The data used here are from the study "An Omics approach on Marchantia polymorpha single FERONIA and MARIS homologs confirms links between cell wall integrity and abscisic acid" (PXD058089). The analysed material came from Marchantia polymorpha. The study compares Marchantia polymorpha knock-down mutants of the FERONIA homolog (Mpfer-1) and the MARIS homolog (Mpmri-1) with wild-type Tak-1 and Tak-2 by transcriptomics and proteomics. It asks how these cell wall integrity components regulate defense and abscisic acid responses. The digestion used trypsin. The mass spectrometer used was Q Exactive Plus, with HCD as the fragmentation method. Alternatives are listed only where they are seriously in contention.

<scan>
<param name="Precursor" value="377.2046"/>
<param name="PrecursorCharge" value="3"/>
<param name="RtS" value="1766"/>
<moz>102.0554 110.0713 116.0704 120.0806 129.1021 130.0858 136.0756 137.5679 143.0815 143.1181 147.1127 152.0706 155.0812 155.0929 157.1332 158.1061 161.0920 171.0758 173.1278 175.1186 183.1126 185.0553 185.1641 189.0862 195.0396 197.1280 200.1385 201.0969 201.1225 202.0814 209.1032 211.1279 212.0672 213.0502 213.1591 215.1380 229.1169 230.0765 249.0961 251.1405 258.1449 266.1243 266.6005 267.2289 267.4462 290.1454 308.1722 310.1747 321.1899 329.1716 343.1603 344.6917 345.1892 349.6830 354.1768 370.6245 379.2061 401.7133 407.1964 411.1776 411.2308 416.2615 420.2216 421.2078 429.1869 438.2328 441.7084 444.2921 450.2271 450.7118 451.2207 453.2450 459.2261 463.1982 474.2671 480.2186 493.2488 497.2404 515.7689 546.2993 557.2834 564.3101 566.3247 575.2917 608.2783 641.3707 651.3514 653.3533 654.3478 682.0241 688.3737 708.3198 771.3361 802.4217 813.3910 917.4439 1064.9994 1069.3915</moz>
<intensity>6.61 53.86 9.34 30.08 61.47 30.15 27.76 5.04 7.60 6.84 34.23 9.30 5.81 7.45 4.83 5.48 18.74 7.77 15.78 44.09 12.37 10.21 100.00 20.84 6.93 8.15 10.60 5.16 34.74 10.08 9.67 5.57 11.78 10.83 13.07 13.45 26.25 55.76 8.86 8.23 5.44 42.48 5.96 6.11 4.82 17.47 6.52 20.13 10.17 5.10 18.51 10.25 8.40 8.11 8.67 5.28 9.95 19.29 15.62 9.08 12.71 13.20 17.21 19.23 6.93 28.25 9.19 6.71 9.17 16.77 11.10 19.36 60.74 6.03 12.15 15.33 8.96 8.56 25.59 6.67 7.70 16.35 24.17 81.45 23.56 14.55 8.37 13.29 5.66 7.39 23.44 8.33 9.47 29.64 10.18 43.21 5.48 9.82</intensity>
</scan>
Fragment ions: 110.07 immonium H | 129.10 y1-H2O | 130.09 y1-NH3 | 136.08 immonium Y | 147.11 y1 | 185.16 a2 | 213.16 b2 | 310.17 y2 | 343.16 internal IDN | 344.69 y5^2 | 379.21 internal IHQ | 401.71 y6^2 | 420.22 y3-H2O | 421.21 y3-NH3 | 429.19 internal HQY | 438.23 y3 | 450.71 y7-NH3^2 | 459.23 y7^2 | 480.22 internal DNIH | 493.25 internal NIHQ | 515.77 y8^2 | 557.28 y4-H2O | 575.29 y4 | 688.37 y5 | 802.42 y6 | 917.44 y7
Ranked matches:
- VIDNIHQYK: near certain
Mods: none
Mass error: -0.7 ppm
Share of listed intensity explained: 47%
Bonds covered: 8 of 8
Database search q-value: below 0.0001
Neutral mass: 1128.592 Da
Order not fixed by the main ion series: none